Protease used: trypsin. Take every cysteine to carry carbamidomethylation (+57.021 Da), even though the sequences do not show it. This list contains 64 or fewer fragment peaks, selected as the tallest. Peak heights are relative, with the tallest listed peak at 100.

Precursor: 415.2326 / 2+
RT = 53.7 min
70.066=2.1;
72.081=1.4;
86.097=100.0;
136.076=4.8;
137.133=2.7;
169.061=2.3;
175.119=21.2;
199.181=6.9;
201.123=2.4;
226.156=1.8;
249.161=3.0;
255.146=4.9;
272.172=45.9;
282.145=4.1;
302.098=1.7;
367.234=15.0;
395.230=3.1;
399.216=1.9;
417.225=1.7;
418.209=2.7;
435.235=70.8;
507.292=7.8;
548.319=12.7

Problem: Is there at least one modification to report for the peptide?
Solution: Yes, it has cyclisation to pyroglutamate on the N-terminus.

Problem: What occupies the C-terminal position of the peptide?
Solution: Residue: arginine (R).

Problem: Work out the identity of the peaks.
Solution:
y1+ +R: 175.12
y2+ +P: 272.17
y3+ +Y: 435.24
y4+ +I: 548.32
b2+ +[-17.0265]-QG: 169.06
b3+ +L: 282.15
b4+ +I: 395.23
y2-NH3+: 255.15
y3-H2O+: 417.23
y3-NH3+: 418.21
a4+: 367.23
imm(P): 70.07
imm(L/I): 86.10
imm(Y): 136.08

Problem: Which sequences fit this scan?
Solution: [-17.0265]-QGLIYPR (high, 99%)

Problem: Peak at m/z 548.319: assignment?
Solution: What appears at m/z 548.319 is y4+, namely the last 4 residues (IYPR), charge 1+.

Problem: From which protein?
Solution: Malic enzyme (SMACR_02528, A0A8S8ZTS4), residues 797 to 803.

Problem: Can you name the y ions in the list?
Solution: y1, y2, y3 and y4.